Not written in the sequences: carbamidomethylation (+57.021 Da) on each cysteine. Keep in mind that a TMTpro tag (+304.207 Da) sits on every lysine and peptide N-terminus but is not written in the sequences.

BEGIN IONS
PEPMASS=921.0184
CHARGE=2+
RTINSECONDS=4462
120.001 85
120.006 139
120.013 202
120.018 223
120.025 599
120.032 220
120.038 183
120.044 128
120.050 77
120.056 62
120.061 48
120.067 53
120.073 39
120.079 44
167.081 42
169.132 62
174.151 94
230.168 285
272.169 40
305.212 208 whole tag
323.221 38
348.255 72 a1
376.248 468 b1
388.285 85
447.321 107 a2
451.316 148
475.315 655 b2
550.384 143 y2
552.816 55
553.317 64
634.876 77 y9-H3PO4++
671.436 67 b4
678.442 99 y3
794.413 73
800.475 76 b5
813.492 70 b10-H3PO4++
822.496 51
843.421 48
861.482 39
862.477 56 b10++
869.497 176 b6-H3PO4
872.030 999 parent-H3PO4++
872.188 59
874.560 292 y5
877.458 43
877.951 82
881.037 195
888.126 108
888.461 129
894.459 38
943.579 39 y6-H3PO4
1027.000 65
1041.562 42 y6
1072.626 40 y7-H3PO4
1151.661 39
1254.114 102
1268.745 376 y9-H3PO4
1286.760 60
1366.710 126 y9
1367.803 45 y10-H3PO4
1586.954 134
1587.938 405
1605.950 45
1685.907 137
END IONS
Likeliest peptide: AVPVES[Phospho]PVQKV
ID confidence: high
Competing matches: none close
Monoisotopic mass: 1840.0356 Da
Share of listed intensity explained: 47%
Bonds covered: 8 of 10
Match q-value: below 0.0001
From protein: Adenosine 3'-phospho 5'-phosphosulfate transporter 1 (SLC35B2, Q8TB61)
Species: Homo sapiens
Observed mass: 1840.022 Da

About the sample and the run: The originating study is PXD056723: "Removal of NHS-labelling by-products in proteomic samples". Organisms in this study: Homo sapiens and Bos taurus. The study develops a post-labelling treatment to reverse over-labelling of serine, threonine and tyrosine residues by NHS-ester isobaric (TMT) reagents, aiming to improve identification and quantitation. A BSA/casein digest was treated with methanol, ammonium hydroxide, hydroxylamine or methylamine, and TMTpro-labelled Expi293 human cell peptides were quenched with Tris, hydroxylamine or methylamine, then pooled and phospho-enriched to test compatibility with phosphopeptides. Conditions of this sample: strain: Expi293; material: cell line tryptic peptides; treatment: pooled quench conditions; extract: phosphopeptide enriched (Zr IMAC); pooled channels: Tris, hydroxylamine, methylamine quench. Protein cleavage by trypsin. Which instrument and fragmentation? Orbitrap Ascend and HCD.